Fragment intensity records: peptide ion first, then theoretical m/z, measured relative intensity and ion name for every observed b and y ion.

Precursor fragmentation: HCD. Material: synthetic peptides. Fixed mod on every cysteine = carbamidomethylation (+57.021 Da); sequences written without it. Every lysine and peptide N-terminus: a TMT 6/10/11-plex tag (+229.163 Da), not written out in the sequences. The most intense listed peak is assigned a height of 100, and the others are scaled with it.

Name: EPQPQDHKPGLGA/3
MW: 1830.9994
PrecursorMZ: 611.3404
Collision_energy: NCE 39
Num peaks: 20
147.076 7 y2
260.160 9 y3
317.182 4 y4
359.213 76 b1
414.235 59 y5
454.779 5 y7(2+)
456.266 16 b2
531.264 14 b7(2+)
584.324 100 b3
624.849 9 y10(2+)
681.377 2 b4
709.893 17 b8(2+)
737.404 2 y12(2+)
771.493 21 y6
809.435 8 b5
908.552 5 y7
924.462 36 b6
1023.578 4 y8
1061.521 5 b7
1248.690 3 y10

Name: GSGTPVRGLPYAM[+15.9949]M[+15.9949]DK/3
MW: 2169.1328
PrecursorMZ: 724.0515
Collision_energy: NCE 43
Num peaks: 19
287.192 15 b1
374.224 10 b2
376.276 100 y1
431.245 14 b3
442.761 21 b7(2+)
471.272 13 b8(2+)
491.303 22 y2
527.814 9 b9(2+)
532.293 72 b4
576.340 7 b10(2+)
629.346 7 b5
638.338 3 y3
657.872 13 b11(2+)
693.391 11 b12(2+)
728.414 34 b6
884.515 2 b7
1054.621 2 b9
1314.737 2 b11
1385.774 1 b12

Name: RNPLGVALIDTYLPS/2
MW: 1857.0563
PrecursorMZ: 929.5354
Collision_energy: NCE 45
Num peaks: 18
203.103 77 y2
316.187 3 y3
386.271 14 b1
469.293 100 b7(2+)
500.314 12 b2
525.835 51 b8(2+)
582.377 8 b9(2+)
597.367 1 b3
639.890 58 b10(2+)
690.414 2 b11(2+)
710.451 3 b4
767.473 12 b5
866.541 10 b6
937.578 25 b7
1050.662 16 b8
1163.746 2 b9
1278.773 18 b10
1379.821 1 b11

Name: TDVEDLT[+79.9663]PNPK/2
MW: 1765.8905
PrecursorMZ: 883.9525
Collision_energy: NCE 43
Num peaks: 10
331.218 15 b1
376.276 25 y1
446.245 89 b2
473.328 100 y2
545.313 15 b3
587.371 6 y3
674.356 18 b4
684.424 24 y4
789.383 60 b5
902.467 7 b6

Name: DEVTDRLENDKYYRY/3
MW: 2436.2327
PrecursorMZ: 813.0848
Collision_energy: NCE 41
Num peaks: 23
182.081 4 y1
338.182 21 y2
345.197 100 b1
473.246 23 b6(2+)
474.240 74 b2
501.246 15 y3
511.287 27 y5(2+)
573.308 44 b3
594.309 8 b8(2+)
625.822 5 y7(2+)
651.330 7 b9(2+)
664.309 8 y4
674.356 20 b4
708.844 35 b10(2+)
746.885 5 y9(2+)
789.383 50 b5
824.936 17 y10(2+)
945.484 4 b6
1021.567 30 y5
1047.029 8 y14(2+)
1136.594 3 y6
1250.637 5 y7
1416.680 5 b10